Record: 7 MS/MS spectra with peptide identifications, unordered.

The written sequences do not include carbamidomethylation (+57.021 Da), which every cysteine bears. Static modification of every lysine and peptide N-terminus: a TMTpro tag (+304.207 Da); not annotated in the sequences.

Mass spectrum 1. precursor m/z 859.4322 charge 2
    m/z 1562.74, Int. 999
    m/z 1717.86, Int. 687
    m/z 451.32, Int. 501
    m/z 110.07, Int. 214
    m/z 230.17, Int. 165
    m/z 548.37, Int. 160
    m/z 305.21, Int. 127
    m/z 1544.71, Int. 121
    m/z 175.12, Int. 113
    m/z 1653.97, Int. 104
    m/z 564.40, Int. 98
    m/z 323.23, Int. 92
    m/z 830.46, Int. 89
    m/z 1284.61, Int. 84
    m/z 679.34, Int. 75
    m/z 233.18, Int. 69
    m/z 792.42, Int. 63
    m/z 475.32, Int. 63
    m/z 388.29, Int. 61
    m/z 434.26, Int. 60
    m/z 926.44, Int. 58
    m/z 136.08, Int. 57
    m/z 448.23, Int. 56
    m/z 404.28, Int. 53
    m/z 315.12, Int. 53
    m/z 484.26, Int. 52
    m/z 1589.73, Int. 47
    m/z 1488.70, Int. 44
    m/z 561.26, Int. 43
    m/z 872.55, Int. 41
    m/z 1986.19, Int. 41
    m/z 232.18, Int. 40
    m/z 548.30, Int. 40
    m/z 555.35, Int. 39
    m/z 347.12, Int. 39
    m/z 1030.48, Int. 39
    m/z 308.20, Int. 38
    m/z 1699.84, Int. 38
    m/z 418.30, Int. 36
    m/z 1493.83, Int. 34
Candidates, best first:
1. ENMIYSVECLR (strong)
Molecular formula: C67[13C]7H121N17[15N]2O23S2
Monoisotopic mass: 1716.8500 Da
Organism: Python bivittatus
Peak labels:
    m/z 1562.74, Int. 999 <n/a>
    m/z 1717.86, Int. 687 <prec>
    m/z 451.32, Int. 501 <n/a>
    m/z 110.07, Int. 214 <n/a>
    m/z 230.17, Int. 165 <n/a>
    m/z 548.37, Int. 160 <n/a>
    m/z 305.21, Int. 127 <tag ion>
    m/z 1544.71, Int. 121 <n/a>
    m/z 175.12, Int. 113 <y1>
    m/z 1653.97, Int. 104 <n/a>
    m/z 564.40, Int. 98 <n/a>
    m/z 323.23, Int. 92 <n/a>
    m/z 830.46, Int. 89 <n/a>
    m/z 1284.61, Int. 84 <y10>
    m/z 679.34, Int. 75 <b3>
    m/z 233.18, Int. 69 <n/a>
    m/z 792.42, Int. 63 <b4>
    m/z 475.32, Int. 63 <n/a>
    m/z 388.29, Int. 61 <n/a>
    m/z 434.26, Int. 60 <b1>
    m/z 926.44, Int. 58 <y7>
    m/z 136.08, Int. 57 <immonium Y>
    m/z 448.23, Int. 56 <y3>
    m/z 404.28, Int. 53 <n/a>
    m/z 315.12, Int. 53 <n/a>
    m/z 484.26, Int. 52 <n/a>
    m/z 1589.73, Int. 47 <n/a>
    m/z 1488.70, Int. 44 <n/a>
    m/z 561.26, Int. 43 <n/a>
    m/z 872.55, Int. 41 <n/a>
    m/z 1986.19, Int. 41 <n/a>
    m/z 232.18, Int. 40 <n/a>
    m/z 548.30, Int. 40 <b2>
    m/z 555.35, Int. 39 <n/a>
    m/z 347.12, Int. 39 <n/a>
    m/z 1030.48, Int. 39 <n/a>
    m/z 308.20, Int. 38 <n/a>
    m/z 1699.84, Int. 38 <n/a>
    m/z 418.30, Int. 36 <n/a>
    m/z 1493.83, Int. 34 <n/a>

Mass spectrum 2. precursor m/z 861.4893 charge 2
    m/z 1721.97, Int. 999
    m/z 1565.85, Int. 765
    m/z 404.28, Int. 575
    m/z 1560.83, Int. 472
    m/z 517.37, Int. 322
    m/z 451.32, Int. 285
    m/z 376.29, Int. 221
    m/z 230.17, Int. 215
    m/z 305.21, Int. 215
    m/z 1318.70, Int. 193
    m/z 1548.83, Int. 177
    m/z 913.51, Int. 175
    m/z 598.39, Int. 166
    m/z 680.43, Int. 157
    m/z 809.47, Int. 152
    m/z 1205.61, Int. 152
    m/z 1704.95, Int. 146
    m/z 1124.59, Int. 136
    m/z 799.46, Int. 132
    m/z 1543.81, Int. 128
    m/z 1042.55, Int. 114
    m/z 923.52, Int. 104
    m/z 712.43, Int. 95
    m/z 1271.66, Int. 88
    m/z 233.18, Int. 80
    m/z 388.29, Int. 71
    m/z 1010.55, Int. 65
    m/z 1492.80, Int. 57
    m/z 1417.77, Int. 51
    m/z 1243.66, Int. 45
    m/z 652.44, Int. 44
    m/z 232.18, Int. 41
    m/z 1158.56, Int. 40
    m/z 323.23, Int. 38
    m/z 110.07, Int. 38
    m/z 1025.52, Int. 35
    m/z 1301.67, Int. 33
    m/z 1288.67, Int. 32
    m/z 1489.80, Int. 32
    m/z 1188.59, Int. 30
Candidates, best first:
1. VLYENSNFK (very strong)
Molecular formula: C67[13C]14H126N14[15N]4O22
Monoisotopic mass: 1720.9645 Da
Organism: Python bivittatus
Peak labels:
    m/z 1721.97, Int. 999 <prec>
    m/z 1565.85, Int. 765 <n/a>
    m/z 404.28, Int. 575 <b1>
    m/z 1560.83, Int. 472 <n/a>
    m/z 517.37, Int. 322 <b2>
    m/z 451.32, Int. 285 <y1>
    m/z 376.29, Int. 221 <a1>
    m/z 230.17, Int. 215 <n/a>
    m/z 305.21, Int. 215 <tag ion>
    m/z 1318.70, Int. 193 <y8>
    m/z 1548.83, Int. 177 <n/a>
    m/z 913.51, Int. 175 <y5>
    m/z 598.39, Int. 166 <y2>
    m/z 680.43, Int. 157 <b3>
    m/z 809.47, Int. 152 <b4>
    m/z 1205.61, Int. 152 <y7>
    m/z 1704.95, Int. 146 <n/a>
    m/z 1124.59, Int. 136 <b7>
    m/z 799.46, Int. 132 <y4>
    m/z 1543.81, Int. 128 <n/a>
    m/z 1042.55, Int. 114 <y6>
    m/z 923.52, Int. 104 <b5>
    m/z 712.43, Int. 95 <y3>
    m/z 1271.66, Int. 88 <b8>
    m/z 233.18, Int. 80 <n/a>
    m/z 388.29, Int. 71 <n/a>
    m/z 1010.55, Int. 65 <b6>
    m/z 1492.80, Int. 57 <n/a>
    m/z 1417.77, Int. 51 <n/a>
    m/z 1243.66, Int. 45 <a8>
    m/z 652.44, Int. 44 <a3>
    m/z 232.18, Int. 41 <n/a>
    m/z 1158.56, Int. 40 <n/a>
    m/z 323.23, Int. 38 <n/a>
    m/z 110.07, Int. 38 <n/a>
    m/z 1025.52, Int. 35 <y6-NH3>
    m/z 1301.67, Int. 33 <y8-NH3>
    m/z 1288.67, Int. 32 <n/a>
    m/z 1489.80, Int. 32 <n/a>
    m/z 1188.59, Int. 30 <y7-NH3>

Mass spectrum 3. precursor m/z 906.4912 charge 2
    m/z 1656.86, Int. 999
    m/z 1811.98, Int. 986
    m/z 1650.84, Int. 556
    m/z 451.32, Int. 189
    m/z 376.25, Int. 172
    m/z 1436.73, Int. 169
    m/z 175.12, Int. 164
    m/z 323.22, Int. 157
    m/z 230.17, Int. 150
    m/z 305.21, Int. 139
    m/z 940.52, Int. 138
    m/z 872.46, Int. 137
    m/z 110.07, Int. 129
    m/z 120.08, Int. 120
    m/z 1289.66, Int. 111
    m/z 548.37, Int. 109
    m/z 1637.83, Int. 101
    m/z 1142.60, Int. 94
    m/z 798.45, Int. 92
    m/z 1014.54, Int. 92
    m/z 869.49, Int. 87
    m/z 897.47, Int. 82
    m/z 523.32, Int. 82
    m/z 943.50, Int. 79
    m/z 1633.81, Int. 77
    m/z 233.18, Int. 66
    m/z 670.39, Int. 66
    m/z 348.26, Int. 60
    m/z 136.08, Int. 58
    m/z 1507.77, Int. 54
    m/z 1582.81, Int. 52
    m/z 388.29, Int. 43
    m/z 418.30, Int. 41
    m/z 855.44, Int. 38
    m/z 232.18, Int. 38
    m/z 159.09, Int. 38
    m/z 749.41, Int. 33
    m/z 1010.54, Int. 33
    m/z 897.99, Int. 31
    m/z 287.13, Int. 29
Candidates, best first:
1. AFFQAAPLATWER (very strong)
Molecular formula: C80[13C]7H127N19[15N]2O21
Monoisotopic mass: 1810.9691 Da
Organism: Python bivittatus
Peak labels:
    m/z 1656.86, Int. 999 <n/a>
    m/z 1811.98, Int. 986 <prec>
    m/z 1650.84, Int. 556 <n/a>
    m/z 451.32, Int. 189 <n/a>
    m/z 376.25, Int. 172 <b1>
    m/z 1436.73, Int. 169 <y12>
    m/z 175.12, Int. 164 <y1>
    m/z 323.22, Int. 157 <n/a>
    m/z 230.17, Int. 150 <n/a>
    m/z 305.21, Int. 139 <tag ion>
    m/z 940.52, Int. 138 <b6>
    m/z 872.46, Int. 137 <y7>
    m/z 110.07, Int. 129 <n/a>
    m/z 120.08, Int. 120 <immonium F>
    m/z 1289.66, Int. 111 <y11>
    m/z 548.37, Int. 109 <n/a>
    m/z 1637.83, Int. 101 <n/a>
    m/z 1142.60, Int. 94 <y10>
    m/z 798.45, Int. 92 <b4>
    m/z 1014.54, Int. 92 <y9>
    m/z 869.49, Int. 87 <b5>
    m/z 897.47, Int. 82 <n/a>
    m/z 523.32, Int. 82 <b2>
    m/z 943.50, Int. 79 <y8>
    m/z 1633.81, Int. 77 <n/a>
    m/z 233.18, Int. 66 <n/a>
    m/z 670.39, Int. 66 <b3>
    m/z 348.26, Int. 60 <a1>
    m/z 136.08, Int. 58 <n/a>
    m/z 1507.77, Int. 54 <n/a>
    m/z 1582.81, Int. 52 <n/a>
    m/z 388.29, Int. 43 <n/a>
    m/z 418.30, Int. 41 <n/a>
    m/z 855.44, Int. 38 <y7-NH3>
    m/z 232.18, Int. 38 <n/a>
    m/z 159.09, Int. 38 <immonium W>
    m/z 749.41, Int. 33 <n/a>
    m/z 1010.54, Int. 33 <n/a>
    m/z 897.99, Int. 31 <prec-NH3++>
    m/z 287.13, Int. 29 <y2-NH3>

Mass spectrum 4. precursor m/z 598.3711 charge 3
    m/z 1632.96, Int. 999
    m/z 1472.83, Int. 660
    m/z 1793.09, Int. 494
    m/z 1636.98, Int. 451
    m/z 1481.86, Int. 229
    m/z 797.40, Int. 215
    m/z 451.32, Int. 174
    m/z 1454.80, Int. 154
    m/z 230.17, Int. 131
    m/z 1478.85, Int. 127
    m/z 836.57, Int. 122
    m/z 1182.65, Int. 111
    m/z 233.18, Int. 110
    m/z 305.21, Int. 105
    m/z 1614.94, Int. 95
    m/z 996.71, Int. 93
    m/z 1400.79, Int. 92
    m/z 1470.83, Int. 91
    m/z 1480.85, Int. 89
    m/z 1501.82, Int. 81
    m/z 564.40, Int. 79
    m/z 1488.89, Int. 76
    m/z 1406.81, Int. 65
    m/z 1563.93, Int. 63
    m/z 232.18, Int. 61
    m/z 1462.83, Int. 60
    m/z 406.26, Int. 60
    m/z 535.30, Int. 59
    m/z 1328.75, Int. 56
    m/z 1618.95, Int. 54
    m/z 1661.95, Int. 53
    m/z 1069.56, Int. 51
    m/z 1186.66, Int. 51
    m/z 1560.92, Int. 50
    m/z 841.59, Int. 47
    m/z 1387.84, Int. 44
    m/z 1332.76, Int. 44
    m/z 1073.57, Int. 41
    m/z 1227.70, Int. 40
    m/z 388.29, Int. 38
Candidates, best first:
1. TEFDKLK (strong)
Molecular formula: C64[13C]21H140N12[15N]6O22
Monoisotopic mass: 1792.0916 Da
Organism: Python bivittatus
Peak labels:
    m/z 1632.96, Int. 999 <n/a>
    m/z 1472.83, Int. 660 <n/a>
    m/z 1793.09, Int. 494 <prec>
    m/z 1636.98, Int. 451 <n/a>
    m/z 1481.86, Int. 229 <n/a>
    m/z 797.40, Int. 215 <b4>
    m/z 451.32, Int. 174 <y1>
    m/z 1454.80, Int. 154 <n/a>
    m/z 230.17, Int. 131 <n/a>
    m/z 1478.85, Int. 127 <n/a>
    m/z 836.57, Int. 122 <n/a>
    m/z 1182.65, Int. 111 <n/a>
    m/z 233.18, Int. 110 <n/a>
    m/z 305.21, Int. 105 <tag ion>
    m/z 1614.94, Int. 95 <n/a>
    m/z 996.71, Int. 93 <y3>
    m/z 1400.79, Int. 92 <n/a>
    m/z 1470.83, Int. 91 <n/a>
    m/z 1480.85, Int. 89 <n/a>
    m/z 1501.82, Int. 81 <n/a>
    m/z 564.40, Int. 79 <y2>
    m/z 1488.89, Int. 76 <n/a>
    m/z 1406.81, Int. 65 <n/a>
    m/z 1563.93, Int. 63 <n/a>
    m/z 232.18, Int. 61 <n/a>
    m/z 1462.83, Int. 60 <n/a>
    m/z 406.26, Int. 60 <b1>
    m/z 535.30, Int. 59 <b2>
    m/z 1328.75, Int. 56 <n/a>
    m/z 1618.95, Int. 54 <n/a>
    m/z 1661.95, Int. 53 <n/a>
    m/z 1069.56, Int. 51 <n/a>
    m/z 1186.66, Int. 51 <n/a>
    m/z 1560.92, Int. 50 <n/a>
    m/z 841.59, Int. 47 <n/a>
    m/z 1387.84, Int. 44 <y6>
    m/z 1332.76, Int. 44 <n/a>
    m/z 1073.57, Int. 41 <n/a>
    m/z 1227.70, Int. 40 <n/a>
    m/z 388.29, Int. 38 <n/a>

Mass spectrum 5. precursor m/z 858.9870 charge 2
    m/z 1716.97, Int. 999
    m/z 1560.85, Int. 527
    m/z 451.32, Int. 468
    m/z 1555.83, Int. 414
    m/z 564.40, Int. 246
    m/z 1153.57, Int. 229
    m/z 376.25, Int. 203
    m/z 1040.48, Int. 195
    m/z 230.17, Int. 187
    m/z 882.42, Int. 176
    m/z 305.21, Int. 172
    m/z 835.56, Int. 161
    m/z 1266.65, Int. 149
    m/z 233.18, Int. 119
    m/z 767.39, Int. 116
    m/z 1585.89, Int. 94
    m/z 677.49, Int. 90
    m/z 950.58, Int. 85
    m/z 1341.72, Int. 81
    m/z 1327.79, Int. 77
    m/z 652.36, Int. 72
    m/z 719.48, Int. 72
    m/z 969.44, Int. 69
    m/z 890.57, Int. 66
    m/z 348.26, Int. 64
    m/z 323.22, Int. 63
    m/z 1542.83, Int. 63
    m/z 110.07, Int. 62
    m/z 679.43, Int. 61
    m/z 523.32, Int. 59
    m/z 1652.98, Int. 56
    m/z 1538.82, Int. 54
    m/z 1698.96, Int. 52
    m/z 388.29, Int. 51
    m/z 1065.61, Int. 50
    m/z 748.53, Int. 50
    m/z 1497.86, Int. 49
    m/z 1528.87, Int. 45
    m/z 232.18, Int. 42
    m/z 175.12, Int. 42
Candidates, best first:
1. AFEDDSALLK (very strong)
Molecular formula: C65[13C]14H127N13[15N]4O24
Monoisotopic mass: 1715.9591 Da
Organism: Python bivittatus
Peak labels:
    m/z 1716.97, Int. 999 <prec>
    m/z 1560.85, Int. 527 <n/a>
    m/z 451.32, Int. 468 <y1>
    m/z 1555.83, Int. 414 <n/a>
    m/z 564.40, Int. 246 <y2>
    m/z 1153.57, Int. 229 <b8>
    m/z 376.25, Int. 203 <b1>
    m/z 1040.48, Int. 195 <b7>
    m/z 230.17, Int. 187 <n/a>
    m/z 882.42, Int. 176 <b5>
    m/z 305.21, Int. 172 <tag ion>
    m/z 835.56, Int. 161 <y5>
    m/z 1266.65, Int. 149 <b9>
    m/z 233.18, Int. 119 <n/a>
    m/z 767.39, Int. 116 <b4>
    m/z 1585.89, Int. 94 <n/a>
    m/z 677.49, Int. 90 <y3>
    m/z 950.58, Int. 85 <y6>
    m/z 1341.72, Int. 81 <y9>
    m/z 1327.79, Int. 77 <n/a>
    m/z 652.36, Int. 72 <b3>
    m/z 719.48, Int. 72 <n/a>
    m/z 969.44, Int. 69 <n/a>
    m/z 890.57, Int. 66 <n/a>
    m/z 348.26, Int. 64 <a1>
    m/z 323.22, Int. 63 <n/a>
    m/z 1542.83, Int. 63 <n/a>
    m/z 110.07, Int. 62 <n/a>
    m/z 679.43, Int. 61 <n/a>
    m/z 523.32, Int. 59 <b2>
    m/z 1652.98, Int. 56 <n/a>
    m/z 1538.82, Int. 54 <n/a>
    m/z 1698.96, Int. 52 <n/a>
    m/z 388.29, Int. 51 <n/a>
    m/z 1065.61, Int. 50 <y7>
    m/z 748.53, Int. 50 <y4>
    m/z 1497.86, Int. 49 <n/a>
    m/z 1528.87, Int. 45 <n/a>
    m/z 232.18, Int. 42 <n/a>
    m/z 175.12, Int. 42 <n/a>

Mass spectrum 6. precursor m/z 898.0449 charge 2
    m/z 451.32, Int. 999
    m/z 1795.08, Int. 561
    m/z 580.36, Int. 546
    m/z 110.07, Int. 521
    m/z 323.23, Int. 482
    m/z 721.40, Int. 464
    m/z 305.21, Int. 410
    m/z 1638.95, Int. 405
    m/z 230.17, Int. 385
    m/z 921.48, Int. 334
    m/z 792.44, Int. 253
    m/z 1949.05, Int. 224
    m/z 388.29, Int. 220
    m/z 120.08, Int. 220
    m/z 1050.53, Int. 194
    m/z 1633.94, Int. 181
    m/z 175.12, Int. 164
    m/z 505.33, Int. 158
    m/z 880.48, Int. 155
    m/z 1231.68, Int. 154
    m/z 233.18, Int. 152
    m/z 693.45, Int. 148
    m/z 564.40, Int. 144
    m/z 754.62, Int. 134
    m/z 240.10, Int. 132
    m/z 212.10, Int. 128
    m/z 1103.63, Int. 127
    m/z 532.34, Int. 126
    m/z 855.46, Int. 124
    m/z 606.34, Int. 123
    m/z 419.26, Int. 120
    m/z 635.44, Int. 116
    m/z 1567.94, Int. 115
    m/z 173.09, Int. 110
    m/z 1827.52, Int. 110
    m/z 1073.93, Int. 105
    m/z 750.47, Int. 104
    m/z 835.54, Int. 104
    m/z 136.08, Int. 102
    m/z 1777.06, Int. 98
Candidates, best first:
1. NLLSELEQLK (very strong)
Molecular formula: C68[13C]14H141N15[15N]4O24
Monoisotopic mass: 1794.0748 Da
Organism: Python bivittatus
Peak labels:
    m/z 451.32, Int. 999 <y1>
    m/z 1795.08, Int. 561 <prec>
    m/z 580.36, Int. 546 <n/a>
    m/z 110.07, Int. 521 <n/a>
    m/z 323.23, Int. 482 <n/a>
    m/z 721.40, Int. 464 <n/a>
    m/z 305.21, Int. 410 <tag ion>
    m/z 1638.95, Int. 405 <n/a>
    m/z 230.17, Int. 385 <n/a>
    m/z 921.48, Int. 334 <n/a>
    m/z 792.44, Int. 253 <n/a>
    m/z 1949.05, Int. 224 <n/a>
    m/z 388.29, Int. 220 <n/a>
    m/z 120.08, Int. 220 <n/a>
    m/z 1050.53, Int. 194 <n/a>
    m/z 1633.94, Int. 181 <n/a>
    m/z 175.12, Int. 164 <n/a>
    m/z 505.33, Int. 158 <n/a>
    m/z 880.48, Int. 155 <n/a>
    m/z 1231.68, Int. 154 <b8>
    m/z 233.18, Int. 152 <n/a>
    m/z 693.45, Int. 148 <n/a>
    m/z 564.40, Int. 144 <y2>
    m/z 754.62, Int. 134 <n/a>
    m/z 240.10, Int. 132 <n/a>
    m/z 212.10, Int. 128 <n/a>
    m/z 1103.63, Int. 127 <b7>
    m/z 532.34, Int. 126 <b2>
    m/z 855.46, Int. 124 <n/a>
    m/z 606.34, Int. 123 <n/a>
    m/z 419.26, Int. 120 <b1>
    m/z 635.44, Int. 116 <n/a>
    m/z 1567.94, Int. 115 <n/a>
    m/z 173.09, Int. 110 <n/a>
    m/z 1827.52, Int. 110 <n/a>
    m/z 1073.93, Int. 105 <n/a>
    m/z 750.47, Int. 104 <n/a>
    m/z 835.54, Int. 104 <n/a>
    m/z 136.08, Int. 102 <n/a>
    m/z 1777.06, Int. 98 <n/a>

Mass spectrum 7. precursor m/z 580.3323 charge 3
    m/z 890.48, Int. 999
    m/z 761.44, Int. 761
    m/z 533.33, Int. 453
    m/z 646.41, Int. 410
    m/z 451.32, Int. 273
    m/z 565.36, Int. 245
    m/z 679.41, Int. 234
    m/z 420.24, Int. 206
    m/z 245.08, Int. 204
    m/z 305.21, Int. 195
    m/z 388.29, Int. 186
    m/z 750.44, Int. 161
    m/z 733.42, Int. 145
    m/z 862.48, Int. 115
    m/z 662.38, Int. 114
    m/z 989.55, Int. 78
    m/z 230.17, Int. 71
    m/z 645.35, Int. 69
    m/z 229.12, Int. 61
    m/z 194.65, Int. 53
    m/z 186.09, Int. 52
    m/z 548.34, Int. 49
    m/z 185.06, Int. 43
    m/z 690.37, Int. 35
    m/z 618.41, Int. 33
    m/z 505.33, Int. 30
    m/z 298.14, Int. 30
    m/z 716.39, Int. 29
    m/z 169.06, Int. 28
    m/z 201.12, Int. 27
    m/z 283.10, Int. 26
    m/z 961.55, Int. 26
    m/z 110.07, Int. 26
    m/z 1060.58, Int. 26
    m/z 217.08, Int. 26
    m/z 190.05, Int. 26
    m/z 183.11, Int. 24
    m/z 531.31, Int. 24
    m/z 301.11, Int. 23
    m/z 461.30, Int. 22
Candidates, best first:
1. DLLDEVANNK (very strong)
Molecular formula: C63[13C]14H129N15[15N]4O25
Monoisotopic mass: 1737.9758 Da
Organism: Python bivittatus
Peak labels:
    m/z 890.48, Int. 999 <b5>
    m/z 761.44, Int. 761 <b4>
    m/z 533.33, Int. 453 <b2>
    m/z 646.41, Int. 410 <b3>
    m/z 451.32, Int. 273 <y1>
    m/z 565.36, Int. 245 <y2>
    m/z 679.41, Int. 234 <y3>
    m/z 420.24, Int. 206 <b1>
    m/z 245.08, Int. 204 <int(DE)>
    m/z 305.21, Int. 195 <tag ion>
    m/z 388.29, Int. 186 <n/a>
    m/z 750.44, Int. 161 <y4>
    m/z 733.42, Int. 145 <y4-NH3>
    m/z 862.48, Int. 115 <a5>
    m/z 662.38, Int. 114 <y3-NH3>
    m/z 989.55, Int. 78 <b6>
    m/z 230.17, Int. 71 <n/a>
    m/z 645.35, Int. 69 <n/a>
    m/z 229.12, Int. 61 <int(LD)>
    m/z 194.65, Int. 53 <n/a>
    m/z 186.09, Int. 52 <int(AN)>
    m/z 548.34, Int. 49 <y2-NH3>
    m/z 185.06, Int. 43 <n/a>
    m/z 690.37, Int. 35 <n/a>
    m/z 618.41, Int. 33 <a3>
    m/z 505.33, Int. 30 <a2>
    m/z 298.14, Int. 30 <n/a>
    m/z 716.39, Int. 29 <n/a>
    m/z 169.06, Int. 28 <n/a>
    m/z 201.12, Int. 27 <int(LD-CO)>
    m/z 283.10, Int. 26 <n/a>
    m/z 961.55, Int. 26 <a6>
    m/z 110.07, Int. 26 <n/a>
    m/z 1060.58, Int. 26 <b7>
    m/z 217.08, Int. 26 <int(DE-CO)>
    m/z 190.05, Int. 26 <n/a>
    m/z 183.11, Int. 24 <n/a>
    m/z 531.31, Int. 24 <n/a>
    m/z 301.11, Int. 23 <n/a>
    m/z 461.30, Int. 22 <n/a>

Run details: Species of origin: Python bivittatus. Cleavage enzyme: trypsin. The experiment used Q Exactive HF-X as its mass spectrometer. Multiply charged fragments may be listed at their singly charged m/z, since the data were charge-deconvoluted.